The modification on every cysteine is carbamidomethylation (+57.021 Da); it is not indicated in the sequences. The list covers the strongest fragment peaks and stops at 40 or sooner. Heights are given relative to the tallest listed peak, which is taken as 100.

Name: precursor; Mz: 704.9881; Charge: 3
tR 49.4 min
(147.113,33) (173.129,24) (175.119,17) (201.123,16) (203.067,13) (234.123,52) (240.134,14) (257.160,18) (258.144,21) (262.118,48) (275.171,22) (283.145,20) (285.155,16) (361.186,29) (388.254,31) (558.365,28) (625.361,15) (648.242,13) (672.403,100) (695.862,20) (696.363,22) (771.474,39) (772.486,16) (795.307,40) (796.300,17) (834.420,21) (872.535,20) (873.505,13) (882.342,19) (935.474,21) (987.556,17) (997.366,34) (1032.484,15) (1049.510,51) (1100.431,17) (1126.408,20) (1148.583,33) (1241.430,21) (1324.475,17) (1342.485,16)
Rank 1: SDCREFSDEDTVNGIIQK - 0.99
PTMs: only the fixed ones
Precursor mass error: -0.2 ppm
Bonds covered: 13 of 17
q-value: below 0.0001
From protein: Heat shock protein 75 kDa, mitochondrial (A0A7M7Q761)
Protein positions: 264-281
Measured neutral mass: 2111.942 Da
Order not fixed by the main ion series: S1-D2, C3-E5, G14-I15
Assigned peaks:
147.113  y1
275.171  y2
388.254  y3
558.365  y5
672.403  y6
771.474  y7
987.556  y9
203.067  b2
648.242  b5
795.307  b6
882.342  b7
997.366  b8
1126.408  b9
1241.430  b10
1342.485  b11
257.160  y2-H2O
258.144  y2-NH3
1324.475  b11-H2O
173.129  int. TV-CO
201.123  int. TV
285.155  int. NGI

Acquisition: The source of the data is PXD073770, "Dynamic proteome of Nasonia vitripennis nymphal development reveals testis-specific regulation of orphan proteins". The biological material was derived from Nasonia vitripennis. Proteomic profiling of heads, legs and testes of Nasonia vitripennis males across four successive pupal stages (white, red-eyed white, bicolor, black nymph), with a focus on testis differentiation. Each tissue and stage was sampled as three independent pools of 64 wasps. The digest was prepared with trypsin. The measurements were made on Q Exactive HF.